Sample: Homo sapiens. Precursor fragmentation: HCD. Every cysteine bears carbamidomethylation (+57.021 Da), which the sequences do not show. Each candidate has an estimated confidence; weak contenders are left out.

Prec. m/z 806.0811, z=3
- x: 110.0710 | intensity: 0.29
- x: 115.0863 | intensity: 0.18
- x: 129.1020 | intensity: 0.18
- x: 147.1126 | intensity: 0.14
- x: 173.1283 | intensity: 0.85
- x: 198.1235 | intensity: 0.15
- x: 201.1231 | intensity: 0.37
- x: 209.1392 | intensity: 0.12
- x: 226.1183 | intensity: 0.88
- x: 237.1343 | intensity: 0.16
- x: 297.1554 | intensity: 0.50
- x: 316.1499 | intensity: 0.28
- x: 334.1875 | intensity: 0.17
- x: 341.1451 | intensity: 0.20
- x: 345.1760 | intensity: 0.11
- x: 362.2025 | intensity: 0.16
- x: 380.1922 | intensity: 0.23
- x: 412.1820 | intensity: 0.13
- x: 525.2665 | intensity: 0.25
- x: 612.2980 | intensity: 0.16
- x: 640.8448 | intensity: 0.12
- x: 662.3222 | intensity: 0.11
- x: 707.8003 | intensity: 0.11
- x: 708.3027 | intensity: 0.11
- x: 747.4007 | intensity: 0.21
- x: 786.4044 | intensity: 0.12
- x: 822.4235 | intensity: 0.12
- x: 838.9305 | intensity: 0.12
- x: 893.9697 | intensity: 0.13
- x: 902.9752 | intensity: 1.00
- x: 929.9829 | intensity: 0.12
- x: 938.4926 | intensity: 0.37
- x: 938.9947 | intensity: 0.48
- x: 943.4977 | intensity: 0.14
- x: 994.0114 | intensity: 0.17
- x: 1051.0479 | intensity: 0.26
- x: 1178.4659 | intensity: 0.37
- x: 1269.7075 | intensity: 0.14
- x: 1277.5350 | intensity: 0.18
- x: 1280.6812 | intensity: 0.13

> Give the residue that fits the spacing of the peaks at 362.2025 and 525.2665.
Gap 163.0640: tyrosine (Y), residue mass 163.0633.

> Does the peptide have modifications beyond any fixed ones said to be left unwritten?
No.

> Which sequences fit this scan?
SLDPQAPVDSHGLRPALHYQSK
Conf.: firm, 99%

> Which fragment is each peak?
y16++ = 902.9752; int. PQ = 226.1183; a2 = 173.1283; int. PQA = 297.1554; y17++ 13C = 938.9947; y17++ = 938.4926; b2 = 201.1231; imm(H) = 110.0710; b3 = 316.1499; y19++ = 1051.0479; y4 = 525.2665; y13++ = 747.4007; int. DPQ = 341.1451; y1-H2O = 129.1020; y18-NH3++ = 994.0114; y3 = 362.2025; b6 = 612.2980; int. PQ-CO = 198.1235; y11 = 1269.7075; y1 = 147.1126; y8 = 943.4977; y16-H2O++ = 893.9697; int. DPQA = 412.1820; y17-NH3++ = 929.9829; y5 = 662.3222; y3-NH3 = 345.1760

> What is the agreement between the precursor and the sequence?
m/z calculated: 806.0838. Resulting error: -3.3 ppm.

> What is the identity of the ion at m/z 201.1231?
m/z 201.1231 represents b2, namely the first 2 residues (SL), charge 1+.

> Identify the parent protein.
Integrin alpha-5 (ITGA5, P08648), residues 611 to 632.